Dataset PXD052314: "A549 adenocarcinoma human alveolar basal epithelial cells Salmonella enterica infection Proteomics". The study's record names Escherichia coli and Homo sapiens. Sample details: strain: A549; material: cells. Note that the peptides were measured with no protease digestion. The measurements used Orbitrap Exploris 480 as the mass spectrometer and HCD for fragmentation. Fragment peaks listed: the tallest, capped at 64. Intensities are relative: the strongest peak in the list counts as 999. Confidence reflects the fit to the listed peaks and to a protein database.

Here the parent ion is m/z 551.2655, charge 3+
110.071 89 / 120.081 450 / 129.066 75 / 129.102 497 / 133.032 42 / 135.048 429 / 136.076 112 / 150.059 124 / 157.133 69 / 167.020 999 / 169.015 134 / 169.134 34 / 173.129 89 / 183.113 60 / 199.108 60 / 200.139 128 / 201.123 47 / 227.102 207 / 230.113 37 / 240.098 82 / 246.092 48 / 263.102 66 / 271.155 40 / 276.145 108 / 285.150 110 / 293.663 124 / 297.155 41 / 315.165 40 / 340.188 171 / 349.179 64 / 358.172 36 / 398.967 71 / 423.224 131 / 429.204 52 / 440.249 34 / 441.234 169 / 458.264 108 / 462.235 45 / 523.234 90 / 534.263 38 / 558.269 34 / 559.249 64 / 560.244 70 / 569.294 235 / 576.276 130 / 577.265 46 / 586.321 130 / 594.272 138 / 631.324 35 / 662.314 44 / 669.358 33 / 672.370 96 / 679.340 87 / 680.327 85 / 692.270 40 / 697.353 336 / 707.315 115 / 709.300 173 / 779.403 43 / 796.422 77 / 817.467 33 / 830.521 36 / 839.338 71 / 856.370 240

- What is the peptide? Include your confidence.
  PELTQQVFDAKNMM 0.99

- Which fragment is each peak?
  120.081  imm F
697.353  b6
856.370  y7
569.294  b5
227.102  b2
709.300  y6
340.188  b3
441.234  b4
594.272  y5
423.224  b4-18
150.059  y1
523.234  y4
679.340  b6-18
680.327  b6-17
796.422  b7
839.338  y7-17
199.108  a2
462.235  int. FDAK
779.403  b7-17
315.165  int. DAK
692.270  y6-17
358.172  int. TQQ
669.358  a6

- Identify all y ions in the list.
  y1, y4, y5, y6 and y7.

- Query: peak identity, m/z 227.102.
  The signal at m/z 227.102 is annotated b2: the first 2 residues (PE), charge 1+.

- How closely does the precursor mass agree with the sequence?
  m/z (calc) = 551.2655; error = +0.1 ppm.